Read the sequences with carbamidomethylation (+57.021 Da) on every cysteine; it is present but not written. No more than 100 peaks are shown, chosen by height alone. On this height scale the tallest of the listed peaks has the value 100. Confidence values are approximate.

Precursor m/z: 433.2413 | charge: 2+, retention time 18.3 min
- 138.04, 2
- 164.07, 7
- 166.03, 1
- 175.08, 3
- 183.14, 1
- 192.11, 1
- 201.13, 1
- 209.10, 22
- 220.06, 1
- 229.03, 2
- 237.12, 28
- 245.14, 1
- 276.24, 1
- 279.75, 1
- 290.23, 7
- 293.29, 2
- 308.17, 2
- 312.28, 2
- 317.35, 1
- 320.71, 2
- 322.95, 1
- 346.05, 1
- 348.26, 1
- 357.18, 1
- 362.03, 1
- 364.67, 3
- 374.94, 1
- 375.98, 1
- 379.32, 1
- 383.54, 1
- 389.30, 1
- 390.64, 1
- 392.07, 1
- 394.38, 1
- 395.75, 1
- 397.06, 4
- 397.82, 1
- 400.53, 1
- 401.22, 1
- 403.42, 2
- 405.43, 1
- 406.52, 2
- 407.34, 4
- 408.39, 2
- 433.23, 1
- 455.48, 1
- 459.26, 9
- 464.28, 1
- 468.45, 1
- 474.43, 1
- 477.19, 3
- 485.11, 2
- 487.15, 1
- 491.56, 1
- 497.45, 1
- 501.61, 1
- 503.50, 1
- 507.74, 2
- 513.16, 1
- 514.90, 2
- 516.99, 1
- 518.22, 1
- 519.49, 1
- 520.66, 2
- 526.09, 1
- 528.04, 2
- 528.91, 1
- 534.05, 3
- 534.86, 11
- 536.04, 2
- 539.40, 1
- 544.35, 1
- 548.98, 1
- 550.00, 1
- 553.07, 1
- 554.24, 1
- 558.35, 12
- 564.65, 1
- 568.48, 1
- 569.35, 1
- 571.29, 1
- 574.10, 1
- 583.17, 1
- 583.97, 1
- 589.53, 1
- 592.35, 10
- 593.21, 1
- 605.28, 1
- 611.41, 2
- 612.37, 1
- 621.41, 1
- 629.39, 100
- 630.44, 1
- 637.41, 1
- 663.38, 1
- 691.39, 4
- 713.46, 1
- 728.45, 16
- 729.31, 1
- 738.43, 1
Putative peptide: HVAVFHR
Certainty: 99%
Modified residues: none; Elemental formula: C40H60N14O8; Error: -4.4 ppm; Cleavages seen: 5 of 6; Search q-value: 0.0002; Order not shown by the fragments: F5-H6
Assignments: 175.08 y1, 209.10 a2, 237.12 b2, 290.23 b3-H2O, 308.17 b3, 364.67 y6 2+, 407.34 b4, 459.26 y3, 558.35 y4, 629.39 y5, 630.44 y5 M+1, 691.39 b6, 728.45 y6, 729.31 y6 M+1

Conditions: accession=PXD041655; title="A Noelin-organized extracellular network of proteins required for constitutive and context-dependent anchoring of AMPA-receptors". The study covers Mus musculus and Rattus norvegicus. Sample details: method: Orbitrap Elite, nanoLC-MS/MS, CID top-10, positive; genotype: wild type; treatment: affinity purification with anti-GluA1-4 antibody mix. Protease: trypsin. For these spectra the fragmentation method was CID. Fragment m/z values are accurate only to about 0.5.